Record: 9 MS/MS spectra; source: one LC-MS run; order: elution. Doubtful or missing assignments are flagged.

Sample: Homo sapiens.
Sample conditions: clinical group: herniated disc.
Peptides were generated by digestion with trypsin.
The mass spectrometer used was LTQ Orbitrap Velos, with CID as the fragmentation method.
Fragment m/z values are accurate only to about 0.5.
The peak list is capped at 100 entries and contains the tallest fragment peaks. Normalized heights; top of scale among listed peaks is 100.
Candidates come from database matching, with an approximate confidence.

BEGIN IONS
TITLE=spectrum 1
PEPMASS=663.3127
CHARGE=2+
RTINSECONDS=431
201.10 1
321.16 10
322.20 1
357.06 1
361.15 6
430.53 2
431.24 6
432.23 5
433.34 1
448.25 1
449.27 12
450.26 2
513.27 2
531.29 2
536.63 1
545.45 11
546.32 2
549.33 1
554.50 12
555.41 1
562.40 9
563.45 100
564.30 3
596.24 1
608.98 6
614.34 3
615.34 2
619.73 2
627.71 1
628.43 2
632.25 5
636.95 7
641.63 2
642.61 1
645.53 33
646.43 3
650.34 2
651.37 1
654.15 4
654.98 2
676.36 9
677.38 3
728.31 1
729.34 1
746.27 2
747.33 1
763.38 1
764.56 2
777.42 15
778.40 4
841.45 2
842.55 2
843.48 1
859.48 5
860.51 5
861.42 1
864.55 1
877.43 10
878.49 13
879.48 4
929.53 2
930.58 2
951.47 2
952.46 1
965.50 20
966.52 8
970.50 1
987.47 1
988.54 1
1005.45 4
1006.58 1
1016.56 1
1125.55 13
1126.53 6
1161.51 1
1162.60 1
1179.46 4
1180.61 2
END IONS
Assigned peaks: 321.16 y2 +C[Propionamide]K, 449.27 y3 +Q, 562.40 y4 +I, 676.36 y5 +N, 777.42 y6 +T, 878.49 y7 +T, 965.50 y8 +S, 1125.55 y9 +C[Carbamidomethyl], 563.45 y9²⁺, 361.15 b3 +SIC[Carbamidomethyl], 650.34 b6 +STT, 877.43 b8 +NI, 1005.45 b9 +Q, 1179.46 b10 +C[Propionamide], 554.50 y9-H2O²⁺, 531.29 b5-H2O, 632.25 b6-H2O, 859.48 b8-H2O, 450.26 y3 M+1, 651.37 b6 M+1, 677.38 y5 M+1, 778.40 y6 M+1, 879.48 y7 M+1, 966.52 y8 M+1, 1006.58 b9 M+1, 1126.53 y9 M+1, 1180.61 b10 M+1
Call: SIC[Carbamidomethyl]STTNIQC[Propionamide]K
Assignment confidence: highly likely, 90%
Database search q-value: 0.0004
Observed mass: 1324.611 Da

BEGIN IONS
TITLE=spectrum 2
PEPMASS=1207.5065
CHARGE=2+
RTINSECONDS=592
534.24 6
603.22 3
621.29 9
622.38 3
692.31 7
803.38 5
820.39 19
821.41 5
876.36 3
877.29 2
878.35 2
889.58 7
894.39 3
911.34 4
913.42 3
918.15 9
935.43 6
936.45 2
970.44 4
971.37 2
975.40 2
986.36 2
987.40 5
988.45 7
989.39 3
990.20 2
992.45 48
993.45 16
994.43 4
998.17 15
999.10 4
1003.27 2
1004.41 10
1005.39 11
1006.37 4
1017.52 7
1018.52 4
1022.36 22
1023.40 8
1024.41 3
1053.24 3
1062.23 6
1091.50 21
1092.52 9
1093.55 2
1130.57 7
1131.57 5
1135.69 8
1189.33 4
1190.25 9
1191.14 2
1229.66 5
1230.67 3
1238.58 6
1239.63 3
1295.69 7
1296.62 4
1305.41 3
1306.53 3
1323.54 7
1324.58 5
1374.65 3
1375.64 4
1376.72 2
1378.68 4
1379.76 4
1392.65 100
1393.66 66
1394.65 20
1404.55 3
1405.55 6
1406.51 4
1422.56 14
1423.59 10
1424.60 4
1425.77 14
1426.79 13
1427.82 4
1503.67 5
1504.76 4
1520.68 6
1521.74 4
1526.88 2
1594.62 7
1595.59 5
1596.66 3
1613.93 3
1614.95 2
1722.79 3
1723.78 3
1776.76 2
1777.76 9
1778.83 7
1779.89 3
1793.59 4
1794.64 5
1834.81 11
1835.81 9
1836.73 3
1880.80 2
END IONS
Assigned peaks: 534.24 y4, 621.29 y5 +S, 692.31 y6 +A, 820.39 y7 +Q, 935.43 y8 +D, 992.45 y9 +G, 1091.50 y10 +V, 1238.58 y11 +F, 1295.69 y12 +G, 1392.65 y13 +P, 1520.68 y14 +Q, 1777.76 y16 +PC[Carbamidomethyl], 1834.81 y17 +G, 918.15 y17²⁺, 998.17 y18²⁺ +C[Carbamidomethyl], 894.39 b8, 1022.36 b9 +Q, 1323.54 b12 +PGF, 1422.56 b13 +V, 1594.62 b15 +GD, 1722.79 b16 +Q, 1880.80 b18 +AS, 803.38 y7-NH3, 975.40 y9-NH3, 1374.65 y13-H2O, 1375.64 y13-NH3, 1503.67 y14-NH3, 876.36 b8-H2O, 1004.41 b9-H2O, 1005.39 b9-NH3, 1306.53 b12-NH3, 1404.55 b13-H2O, 1405.55 b13-NH3, 1776.76 b17-NH3, 622.38 y5 M+1, 821.41 y7 M+1, 936.45 y8 M+1, 993.45 y9 M+1, 1006.37 b9-NH3 M+1, 1023.40 b9 M+1, 1092.52 y10 M+1, 1239.63 y11 M+1, 1296.62 y12 M+1, 1324.58 b12 M+1, 1376.72 y13-NH3 M+1, 1393.66 y13 M+1, 1406.51 b13-NH3 M+1, 1423.59 b13 M+1, 1504.76 y14-NH3 M+1, 1521.74 y14 M+1, 1595.59 b15 M+1, 1723.78 b16 M+1, 1778.83 y16 M+1, 1835.81 y17 M+1
Call: GSFQC[Carbamidomethyl]GPC[Carbamidomethyl]QPGFVGDQASGC[Carbamidomethyl]QR[Methyl]
Assignment confidence: highly likely, 85%
Close rivals: something unlisted [less likely, 15%]
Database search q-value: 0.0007
Observed mass: 2412.998 Da

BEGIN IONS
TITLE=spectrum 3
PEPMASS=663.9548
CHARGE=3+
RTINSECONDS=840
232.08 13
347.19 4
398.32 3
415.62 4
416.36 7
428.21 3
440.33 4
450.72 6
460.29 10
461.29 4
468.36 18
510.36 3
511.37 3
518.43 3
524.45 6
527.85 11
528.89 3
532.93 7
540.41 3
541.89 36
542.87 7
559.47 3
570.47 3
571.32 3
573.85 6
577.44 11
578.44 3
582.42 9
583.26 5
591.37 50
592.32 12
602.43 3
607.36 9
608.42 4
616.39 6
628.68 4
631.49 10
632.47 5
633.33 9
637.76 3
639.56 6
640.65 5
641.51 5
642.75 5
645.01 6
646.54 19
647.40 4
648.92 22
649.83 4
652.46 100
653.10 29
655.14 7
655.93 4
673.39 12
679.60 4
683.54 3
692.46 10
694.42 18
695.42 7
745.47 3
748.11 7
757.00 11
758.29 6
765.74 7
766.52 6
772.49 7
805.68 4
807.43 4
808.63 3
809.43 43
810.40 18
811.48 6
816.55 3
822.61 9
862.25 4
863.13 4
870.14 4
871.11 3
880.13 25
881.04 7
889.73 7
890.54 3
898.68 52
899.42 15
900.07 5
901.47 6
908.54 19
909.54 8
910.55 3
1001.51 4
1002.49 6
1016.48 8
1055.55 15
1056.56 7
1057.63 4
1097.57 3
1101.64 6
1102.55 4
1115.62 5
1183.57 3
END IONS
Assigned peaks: 232.08 y2 +GR, 347.19 y3 +D, 460.29 y4 +L, 607.36 y5 +F, 694.42 y6 +S, 809.43 y7 +D, 1055.55 y9 +FV, 1183.57 y10 +Q, 898.68 y15²⁺, 633.33 b6, 468.36 b8²⁺ +C[Propionamide]Q, 541.89 b9²⁺ +F, 591.37 b10²⁺ +V, 648.92 b11²⁺ +D, 692.46 b12²⁺ +S, 822.61 b14²⁺ +FL, 880.13 b15²⁺ +D, 582.42 b10-H2O²⁺, 757.00 b13-H2O²⁺, 899.42 b16-H2O²⁺, 908.54 y8 or b16²⁺, 461.29 y4 M+1, 608.42 y5 M+1, 695.42 y6 M+1, 810.40 y7 M+1, 1056.56 y9 M+1
Call: GHGEDHC[Propionamide]QFVDSFLDGR
Assignment confidence: highly likely, 90%
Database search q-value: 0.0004
Observed mass: 1988.843 Da

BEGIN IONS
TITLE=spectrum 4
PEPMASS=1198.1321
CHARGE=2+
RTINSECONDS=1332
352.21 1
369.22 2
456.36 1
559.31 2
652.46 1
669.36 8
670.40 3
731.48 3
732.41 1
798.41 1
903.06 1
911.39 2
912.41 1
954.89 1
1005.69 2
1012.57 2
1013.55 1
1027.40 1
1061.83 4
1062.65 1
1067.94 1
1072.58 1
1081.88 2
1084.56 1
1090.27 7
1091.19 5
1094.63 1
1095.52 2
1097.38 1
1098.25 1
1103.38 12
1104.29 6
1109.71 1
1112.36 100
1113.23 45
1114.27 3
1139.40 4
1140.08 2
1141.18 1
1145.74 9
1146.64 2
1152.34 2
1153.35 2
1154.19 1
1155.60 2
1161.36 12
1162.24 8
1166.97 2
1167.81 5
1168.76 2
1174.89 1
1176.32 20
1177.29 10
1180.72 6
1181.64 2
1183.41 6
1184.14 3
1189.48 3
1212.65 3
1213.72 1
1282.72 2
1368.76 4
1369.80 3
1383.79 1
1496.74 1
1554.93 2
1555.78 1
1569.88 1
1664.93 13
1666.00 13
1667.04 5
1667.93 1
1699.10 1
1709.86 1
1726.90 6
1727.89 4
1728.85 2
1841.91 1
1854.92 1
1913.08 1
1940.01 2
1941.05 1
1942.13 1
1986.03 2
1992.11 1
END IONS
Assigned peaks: 669.36 y6, 798.41 y7 +E, 1012.57 y9 +TL, 1212.65 y11 +VT, 1368.76 y13 +GV, 1664.93 y16 +PAQ, 1061.83 y20²⁺, 1112.36 y21²⁺ +T, 731.48 b6, 1282.72 b12, 1726.90 b16, 1940.01 b18 +NV, 1103.38 y21-H2O²⁺, 670.40 y6 M+1, 732.41 b6 M+1, 1013.55 y9 M+1, 1213.72 y11 M+1, 1369.80 y13 M+1, 1666.00 y16 M+1, 1727.89 b16 M+1, 1941.05 b18 M+1
Call: [Carbamidomethyl]-DTLTSRPAQGVVTTLENVSPPR
Assignment confidence: more likely than not, 80%
Close rivals: D[Carbamidomethyl]TLTSRPAQGVVTTLENVSPPR [less likely, 10%]
Same sequence; the site is what is uncertain.
Observed mass: 2394.250 Da

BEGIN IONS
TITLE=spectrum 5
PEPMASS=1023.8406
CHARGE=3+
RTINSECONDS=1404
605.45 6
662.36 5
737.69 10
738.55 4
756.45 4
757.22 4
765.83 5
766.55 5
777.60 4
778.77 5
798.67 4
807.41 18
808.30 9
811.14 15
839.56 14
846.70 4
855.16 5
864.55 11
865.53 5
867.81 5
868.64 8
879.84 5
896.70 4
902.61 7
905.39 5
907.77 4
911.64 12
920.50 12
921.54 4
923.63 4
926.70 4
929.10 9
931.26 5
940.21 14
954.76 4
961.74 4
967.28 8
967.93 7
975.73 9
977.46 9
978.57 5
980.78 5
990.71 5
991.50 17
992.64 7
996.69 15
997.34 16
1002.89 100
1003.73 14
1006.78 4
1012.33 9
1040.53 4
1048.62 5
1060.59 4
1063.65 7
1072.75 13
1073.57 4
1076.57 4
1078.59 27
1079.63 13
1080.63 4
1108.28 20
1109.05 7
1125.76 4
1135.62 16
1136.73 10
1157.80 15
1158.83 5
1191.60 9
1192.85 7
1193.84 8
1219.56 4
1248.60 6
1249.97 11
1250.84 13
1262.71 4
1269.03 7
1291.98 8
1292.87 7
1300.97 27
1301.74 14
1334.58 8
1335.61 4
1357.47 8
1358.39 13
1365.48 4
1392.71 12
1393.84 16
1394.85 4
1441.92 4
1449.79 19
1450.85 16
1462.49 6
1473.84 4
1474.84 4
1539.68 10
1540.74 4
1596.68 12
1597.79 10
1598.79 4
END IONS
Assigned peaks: 605.45 y5, 807.41 y7 +SD, 920.50 y8 +L, 991.50 y9 +A, 1078.59 y10 +S, 1191.60 y11 +L, 1262.71 y12 +A, 1473.84 y14 +PN, 737.69 y14²⁺, 811.14 y15²⁺ +M[Oxidation], 975.73 y18²⁺ +VDD, 1072.75 y19²⁺ +H[Carbamidomethyl], 1108.28 y20²⁺ +A, 1157.80 y21²⁺ +V, 1249.97 y23²⁺ +NA, 1300.97 y24²⁺ +T, 1357.47 y25²⁺ +L, 1392.71 y26²⁺ +A, 929.10 y26³⁺, 756.45 b8, 1219.56 b12, 1334.58 b13 +D, 1449.79 b14 +D, 1596.68 b15 +M[Oxidation], 940.21 b18²⁺ +PNA, 996.69 b19²⁺ +L, 1358.39 b26²⁺, 1393.84 b27²⁺ +A, 1060.59 y10-H2O, 808.30 y7 M+1, 921.54 y8 M+1, 992.64 y9 M+1, 1079.63 y10 M+1, 1335.61 b13 M+1, 1450.85 b14 M+1, 1474.84 y14 M+1, 1597.79 b15 M+1
Call: VADALTNAVAH[Carbamidomethyl]VDDM[Oxidation]PNALSALSDLHAHK
Assignment confidence: about even, 40%
Close rivals: VADALTNAVAHVD[Carbamidomethyl]DM[Oxidation]PNALSALSDLHAHK [less likely, 20%]; something unlisted [about even, 40%]
Same sequence; the site is what is uncertain.
Observed mass: 3068.500 Da

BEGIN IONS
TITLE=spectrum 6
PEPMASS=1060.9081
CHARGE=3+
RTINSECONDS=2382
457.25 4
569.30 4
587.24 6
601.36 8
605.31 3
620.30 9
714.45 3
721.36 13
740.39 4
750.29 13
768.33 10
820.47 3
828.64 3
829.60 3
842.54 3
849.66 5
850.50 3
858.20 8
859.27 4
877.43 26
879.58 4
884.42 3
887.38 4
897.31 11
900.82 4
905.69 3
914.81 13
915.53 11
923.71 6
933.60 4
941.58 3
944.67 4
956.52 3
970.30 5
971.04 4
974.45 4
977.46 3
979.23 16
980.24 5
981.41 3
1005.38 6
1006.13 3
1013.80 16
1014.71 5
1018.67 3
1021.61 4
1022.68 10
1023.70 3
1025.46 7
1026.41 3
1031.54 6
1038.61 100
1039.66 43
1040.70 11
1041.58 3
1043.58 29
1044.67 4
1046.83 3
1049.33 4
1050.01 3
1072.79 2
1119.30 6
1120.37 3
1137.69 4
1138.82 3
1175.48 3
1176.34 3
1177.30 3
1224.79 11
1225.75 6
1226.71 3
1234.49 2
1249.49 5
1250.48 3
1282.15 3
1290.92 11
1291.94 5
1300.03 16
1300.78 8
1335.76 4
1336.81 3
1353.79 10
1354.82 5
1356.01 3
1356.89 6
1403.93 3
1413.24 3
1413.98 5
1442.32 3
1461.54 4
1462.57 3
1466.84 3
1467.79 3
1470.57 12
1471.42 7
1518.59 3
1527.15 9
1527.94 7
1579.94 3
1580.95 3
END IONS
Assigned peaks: 601.36 y5, 714.45 y6 +L, 941.58 y8 +LN, 1038.61 y9 +P, 1137.69 y10 +V, 1224.79 y11 +S, 1353.79 y12 +E, 1466.84 y13 +L, 1119.30 y19²⁺, 1300.03 y22²⁺ +TFL, 1470.57 y25²⁺ +NNL, 1527.15 y26²⁺ +L, 944.67 b8, 858.20 b14²⁺, 979.23 b16²⁺ +LE, 1022.68 b17²⁺ +S, 1013.80 b17-H2O²⁺, 914.81 b15²⁺ or y16-H2O²⁺, 1290.92 b22²⁺ or y22-H2O²⁺, 1039.66 y9 M+1, 1138.82 y10 M+1, 1225.75 y11 M+1, 1354.82 y12 M+1, 1467.79 y13 M+1
Call: KLNNLTFLYLDH[Carbamidomethyl]NALESVPLNLPESLR
Assignment confidence: more likely than not, 70%
Close rivals: something unlisted [less likely, 30%]
Observed mass: 3179.702 Da

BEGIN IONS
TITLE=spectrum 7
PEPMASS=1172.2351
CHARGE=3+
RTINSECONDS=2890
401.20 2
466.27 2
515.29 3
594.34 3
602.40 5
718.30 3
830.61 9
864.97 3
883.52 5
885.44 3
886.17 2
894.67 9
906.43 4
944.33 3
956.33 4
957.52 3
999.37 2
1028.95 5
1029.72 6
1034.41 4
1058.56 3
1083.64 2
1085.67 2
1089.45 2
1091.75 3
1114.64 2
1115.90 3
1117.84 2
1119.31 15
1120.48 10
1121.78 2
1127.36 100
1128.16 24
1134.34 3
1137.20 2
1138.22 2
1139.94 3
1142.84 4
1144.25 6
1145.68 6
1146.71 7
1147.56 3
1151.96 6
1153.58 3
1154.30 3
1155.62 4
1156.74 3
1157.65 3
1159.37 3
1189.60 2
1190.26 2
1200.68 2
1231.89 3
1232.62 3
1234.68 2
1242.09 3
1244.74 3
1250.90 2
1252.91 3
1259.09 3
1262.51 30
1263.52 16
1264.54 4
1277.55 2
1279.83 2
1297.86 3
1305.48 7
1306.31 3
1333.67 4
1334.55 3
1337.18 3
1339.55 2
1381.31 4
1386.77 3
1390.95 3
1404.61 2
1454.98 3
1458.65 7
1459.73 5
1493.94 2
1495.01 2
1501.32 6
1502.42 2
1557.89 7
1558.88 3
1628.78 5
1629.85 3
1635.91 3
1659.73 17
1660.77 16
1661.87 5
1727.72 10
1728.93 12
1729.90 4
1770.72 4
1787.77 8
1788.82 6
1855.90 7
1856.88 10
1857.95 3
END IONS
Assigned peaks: 401.20 y3 +PER, 515.29 y4 +N, 956.33 y7 +DYY, 1119.31 y8 +Y, 1333.67 y10 +TL, 1404.61 y11 +A, 1659.73 y14 +PAS, 830.61 y14²⁺, 1787.77 y15 +Q, 894.67 y15²⁺, 1028.95 y18²⁺ +GLV, 1127.36 y20²⁺ +PV, 906.43 b8, 1034.41 b9 +Q, 1262.51 b11 +EV, 1458.65 b13 +PV, 1628.78 b15 +GL, 1727.72 b16 +V, 1855.90 b17 +Q, 957.52 y7 M+1, 1120.48 y8 M+1, 1263.52 b11 M+1, 1334.55 y10 M+1, 1459.73 b13 M+1, 1629.85 b15 M+1, 1660.77 y14 M+1, 1788.82 y15 M+1
Call: E[Methyl]C[Carbamidomethyl]VGFEAVQEVPVGLVQPASATLYDYYNPER
Assignment confidence: about even, 55%
Close rivals: EC[Carbamidomethyl]VGFE[Methyl]AVQEVPVGLVQPASATLYDYYNPER [less likely, 30%]; something unlisted [less likely, 15%]
Same sequence; the site is what is uncertain.
Observed mass: 3513.683 Da

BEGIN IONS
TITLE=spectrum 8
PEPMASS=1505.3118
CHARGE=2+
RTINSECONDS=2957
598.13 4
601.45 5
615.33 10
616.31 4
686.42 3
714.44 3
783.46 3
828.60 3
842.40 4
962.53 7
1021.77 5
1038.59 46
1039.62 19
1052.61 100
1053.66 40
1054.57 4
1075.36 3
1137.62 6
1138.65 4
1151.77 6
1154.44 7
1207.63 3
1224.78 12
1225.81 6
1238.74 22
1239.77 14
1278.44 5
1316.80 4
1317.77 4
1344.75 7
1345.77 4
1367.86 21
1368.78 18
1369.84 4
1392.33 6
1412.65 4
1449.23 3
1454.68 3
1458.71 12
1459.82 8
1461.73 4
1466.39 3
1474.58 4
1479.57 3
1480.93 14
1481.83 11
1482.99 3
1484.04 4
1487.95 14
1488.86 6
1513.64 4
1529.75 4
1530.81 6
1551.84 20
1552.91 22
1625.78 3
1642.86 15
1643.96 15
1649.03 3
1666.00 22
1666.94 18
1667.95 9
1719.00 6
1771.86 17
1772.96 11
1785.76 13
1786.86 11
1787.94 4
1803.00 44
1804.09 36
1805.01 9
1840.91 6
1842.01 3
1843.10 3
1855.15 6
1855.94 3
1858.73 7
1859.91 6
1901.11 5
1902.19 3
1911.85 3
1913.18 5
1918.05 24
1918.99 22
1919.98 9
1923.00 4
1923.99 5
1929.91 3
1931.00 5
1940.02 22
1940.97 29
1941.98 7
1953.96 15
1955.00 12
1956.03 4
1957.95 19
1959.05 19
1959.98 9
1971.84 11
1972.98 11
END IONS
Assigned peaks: 615.33 y5, 842.40 y7 +NL, 1052.61 y9 +PL, 1151.77 y10 +V, 1238.74 y11 +S, 1367.86 y12 +E, 1480.93 y13 +L, 1551.84 y14 +A, 1666.00 y15 +N, 1803.00 y16 +H, 1918.05 y17 +D, 1278.44 y22²⁺, 1207.63 b10, 1344.75 b11 +H, 1458.71 b12 +N, 1529.75 b13 +A, 1642.86 b14 +L, 1771.86 b15 +E, 1957.95 b17 +SV, 686.42 b6-NH3, 962.53 b8-NH3, 1625.78 b14-NH3, 1840.91 b16-H2O, 1940.02 b17-H2O, 1940.97 b17-NH3, 1316.80 a11, 616.31 y5 M+1, 1053.66 y9 M+1, 1239.77 y11 M+1, 1345.77 b11 M+1, 1368.78 y12 M+1, 1459.82 b12 M+1, 1481.83 y13 M+1, 1552.91 y14 M+1, 1643.96 b14 M+1, 1666.94 y15 M+1, 1772.96 b15 M+1, 1804.09 y16 M+1, 1918.99 y17 M+1, 1941.98 b17-NH3 M+1, 1959.05 b17 M+1
Call: LNNLTFLYLDHNALESVPLNLPE[Methyl]SLR
Assignment confidence: more likely than not, 70%
Close rivals: something unlisted [less likely, 30%]
Observed mass: 3008.609 Da

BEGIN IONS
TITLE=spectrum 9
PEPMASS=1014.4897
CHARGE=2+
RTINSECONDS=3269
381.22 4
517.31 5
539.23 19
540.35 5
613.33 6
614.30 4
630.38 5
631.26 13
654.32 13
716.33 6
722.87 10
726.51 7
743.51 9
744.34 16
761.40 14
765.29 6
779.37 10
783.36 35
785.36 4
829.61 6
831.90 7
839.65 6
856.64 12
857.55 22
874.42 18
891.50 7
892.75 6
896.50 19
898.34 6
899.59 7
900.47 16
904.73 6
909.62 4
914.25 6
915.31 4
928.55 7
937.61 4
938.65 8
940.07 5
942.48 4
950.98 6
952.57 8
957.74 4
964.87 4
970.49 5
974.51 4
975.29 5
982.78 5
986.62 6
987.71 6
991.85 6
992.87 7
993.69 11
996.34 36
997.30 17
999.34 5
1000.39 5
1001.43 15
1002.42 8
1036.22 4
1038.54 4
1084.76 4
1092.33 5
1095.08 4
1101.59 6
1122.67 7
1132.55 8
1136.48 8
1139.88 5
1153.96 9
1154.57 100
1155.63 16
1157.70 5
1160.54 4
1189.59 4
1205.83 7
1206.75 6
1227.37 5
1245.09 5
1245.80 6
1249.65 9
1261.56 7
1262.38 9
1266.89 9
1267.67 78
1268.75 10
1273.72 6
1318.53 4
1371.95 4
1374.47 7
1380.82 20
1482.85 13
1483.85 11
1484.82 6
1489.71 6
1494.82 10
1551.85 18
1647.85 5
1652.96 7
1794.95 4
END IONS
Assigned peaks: 381.22 y3 +FSK, 539.23 y5 +GT, 654.32 y6 +D, 783.36 y7 +E, 896.50 y8 +I, 1154.57 y10 +E[Methyl]D, 1267.67 y11 +I, 1380.82 y12 +L, 1494.82 y13 +N, 1551.85 y14 +G, 1652.96 y15 +T, 900.47 y16²⁺ +F, 761.40 b7, 874.42 b8 +I, 1132.55 b10 +E[Methyl]D, 1245.80 b11 +I, 1489.71 b13 +ED, 1647.85 b15 +GT, 1794.95 b16 +F, 765.29 y7-H2O, 1136.48 y10-H2O, 1249.65 y11-H2O, 630.38 b6-H2O, 631.26 b6-NH3, 743.51 b7-H2O, 744.34 b7-NH3, 856.64 b8-H2O, 857.55 b8-NH3, 540.35 y5 M+1, 1155.63 y10 M+1, 1268.75 y11 M+1
Call: LDFTGNLIE[Methyl]DIEDGTFSK
Assignment confidence: more likely than not, 80%
Close rivals: LDFTGNLIED[Methyl]IEDGTFSK [less likely, 10%]
Same sequence; the site is what is uncertain.
Observed mass: 2026.965 Da